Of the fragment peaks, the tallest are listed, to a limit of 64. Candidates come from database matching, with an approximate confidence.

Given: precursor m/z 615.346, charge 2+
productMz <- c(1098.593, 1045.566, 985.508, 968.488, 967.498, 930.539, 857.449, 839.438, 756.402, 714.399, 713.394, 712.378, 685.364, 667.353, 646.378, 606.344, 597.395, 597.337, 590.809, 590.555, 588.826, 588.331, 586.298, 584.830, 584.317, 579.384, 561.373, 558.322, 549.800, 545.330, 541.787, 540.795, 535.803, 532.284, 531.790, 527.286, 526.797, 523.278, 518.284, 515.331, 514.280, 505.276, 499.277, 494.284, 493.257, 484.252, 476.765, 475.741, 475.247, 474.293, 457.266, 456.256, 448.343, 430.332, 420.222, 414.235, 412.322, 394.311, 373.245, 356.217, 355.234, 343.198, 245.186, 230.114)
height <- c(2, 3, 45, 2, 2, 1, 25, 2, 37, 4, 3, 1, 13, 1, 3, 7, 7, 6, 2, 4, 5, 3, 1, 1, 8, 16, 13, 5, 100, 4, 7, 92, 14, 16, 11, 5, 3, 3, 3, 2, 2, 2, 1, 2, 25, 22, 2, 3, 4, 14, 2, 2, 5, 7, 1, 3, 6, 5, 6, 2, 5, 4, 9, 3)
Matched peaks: [(549.800, "b10^2"), (540.795, "b10-H2O^2"), (985.508, "b9"), (756.402, "b7"), (857.449, "b8"), (493.257, "b9^2"), (484.252, "b9-H2O^2"), (474.293, "y4"), (685.364, "b6"), (245.186, "y2"), (584.317, "b5"), (606.344, "p-H2O^2"), (373.245, "y3"), (355.234, "y3-H2O"), (545.330, "y5"), (343.198, "internal TQL"), (230.114, "internal QT"), (646.378, "y6"), (1045.566, "y9"), (414.235, "internal ATQL"), (456.256, "b4"), (967.498, "b9-H2O"), (514.280, "y9-H2O^2"), (968.488, "b9-NH3"), (1098.593, "b10"), (839.438, "b8-H2O"), (457.266, "y4-NH3"), (356.217, "y3-NH3"), (420.222, "b8-H2O^2"), (930.539, "y8"), (667.353, "b6-H2O")]
Top hit: ALDRQTATQLL, very high, 99%
Mods: none; Matched intensity: 72%; Backbone bonds with an ion: 9 of 10; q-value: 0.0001; Protein: Large ribosomal subunit protein eL8 (RPL7A, P62424); Position in protein: 86-96; Species: Homo sapiens; Measured neutral mass: 1228.677 Da; Stretches of unproven order: A1-L2

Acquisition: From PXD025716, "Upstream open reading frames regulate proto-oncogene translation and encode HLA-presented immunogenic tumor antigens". Source species: Homo sapiens. HLA class I immunoaffinity purification with pan-HLA antibody W6/32 from CD34-enriched progenitor cells; peptides separated on 25 cm PepMap nano-LC column, 90 min gradient, Orbitrap Fusion Lumos, data-dependent top-speed CID, m/z 400–650. Experimental condition: material: CD34-enriched hematopoietic progenitor cells from mobilized blood; clinical group: benign (no hematological malignancy); extract: HLA class I peptides (W6/32 immunoaffinity); method: nano-LC-MS/MS, Orbitrap Fusion Lumos, CID, positive. The peptides went into the measurement without being digested by a protease. Fragmentation used: CID.